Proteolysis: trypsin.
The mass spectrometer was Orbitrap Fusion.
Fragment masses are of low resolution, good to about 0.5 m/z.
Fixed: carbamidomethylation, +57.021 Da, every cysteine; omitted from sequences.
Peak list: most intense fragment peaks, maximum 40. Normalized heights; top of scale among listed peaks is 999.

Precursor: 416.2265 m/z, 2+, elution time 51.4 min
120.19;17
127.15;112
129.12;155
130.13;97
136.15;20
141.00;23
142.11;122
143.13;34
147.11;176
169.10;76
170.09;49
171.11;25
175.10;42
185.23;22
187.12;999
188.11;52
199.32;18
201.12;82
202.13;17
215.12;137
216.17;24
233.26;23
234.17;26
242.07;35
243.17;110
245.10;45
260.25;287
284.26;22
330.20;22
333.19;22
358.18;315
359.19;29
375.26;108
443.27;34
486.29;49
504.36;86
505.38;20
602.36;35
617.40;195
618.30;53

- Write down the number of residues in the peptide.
  Number of residues: 7.

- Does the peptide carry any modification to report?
  No, nothing to report.

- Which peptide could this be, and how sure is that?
  DVLEDLK, 99%

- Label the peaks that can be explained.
  129.12 -> y(1)-H2O+, 147.11 -> y(1)+, 187.12 -> a(2)+, 215.12 -> b(2)+, 243.17 -> y(2)-NH3+, 260.25 -> y(2)+, 375.26 -> y(3)+, 486.29 -> y(4)-H2O+, 504.36 -> y(4)+, 505.38 -> y(4)+ isotope, 617.40 -> y(5)+, 618.30 -> y(5)+ isotope